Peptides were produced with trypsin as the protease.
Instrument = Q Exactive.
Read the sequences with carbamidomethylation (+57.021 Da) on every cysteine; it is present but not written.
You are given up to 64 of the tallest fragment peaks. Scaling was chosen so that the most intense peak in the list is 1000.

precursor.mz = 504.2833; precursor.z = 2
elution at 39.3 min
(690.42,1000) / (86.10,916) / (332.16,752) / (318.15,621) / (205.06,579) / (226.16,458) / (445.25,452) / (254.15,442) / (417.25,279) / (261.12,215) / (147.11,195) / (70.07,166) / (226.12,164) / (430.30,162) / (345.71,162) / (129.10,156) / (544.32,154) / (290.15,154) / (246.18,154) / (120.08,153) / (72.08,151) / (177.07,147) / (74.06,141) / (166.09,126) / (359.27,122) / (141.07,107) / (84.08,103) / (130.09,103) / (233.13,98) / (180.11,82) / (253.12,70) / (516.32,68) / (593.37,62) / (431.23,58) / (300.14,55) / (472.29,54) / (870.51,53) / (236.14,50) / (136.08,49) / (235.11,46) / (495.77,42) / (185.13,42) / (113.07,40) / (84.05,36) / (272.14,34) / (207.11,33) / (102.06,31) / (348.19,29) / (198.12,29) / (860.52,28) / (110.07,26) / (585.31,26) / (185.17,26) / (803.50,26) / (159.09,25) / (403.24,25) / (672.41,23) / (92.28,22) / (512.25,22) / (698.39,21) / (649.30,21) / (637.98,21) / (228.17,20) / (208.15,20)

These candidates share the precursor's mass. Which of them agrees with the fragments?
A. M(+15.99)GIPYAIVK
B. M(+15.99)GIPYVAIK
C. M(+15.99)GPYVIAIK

A

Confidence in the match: near certain
Labelled peaks: {"y(1)+": 147.11, "y(2)+": 246.18, "y(3)+": 359.27, "y(4)+": 430.30, "y(5)+": 593.37, "y(6)+": 690.42, "y(6)++": 345.71, "y(7)+": 803.50, "y(8)+": 860.52, "b(2)+": 205.06, "b(3)+": 318.15, "b(6)+": 649.30, "y(1)-H2O+": 129.10, "y(1)-NH3+": 130.09, "y(2)-H2O+": 228.17, "b(2)-CH4SO+": 141.07, "b(3)-CH4SO+": 254.15, "b(3)-H2O+": 300.14, "b(6)-CH4SO+": 585.31, "b(7)-CH4SO+": 698.39, "a(2)+": 177.07, "a(3)+": 290.15, "prec-CH4SO++": 472.29, "prec-NH3++": 495.77, "internal AI": 185.13, "internal YA-CO": 207.11, "internal PY-CO": 233.13, "internal YA": 235.11, "internal PY": 261.12, "internal PYA": 332.16, "internal YAI": 348.19, "internal GIPY": 431.23, "internal IPYA": 445.25, "internal PYAIV": 544.32, "immonium P": 70.07, "immonium V": 72.08, "immonium K-NH3": 84.08, "immonium L/I": 86.10, "immonium Y": 136.08}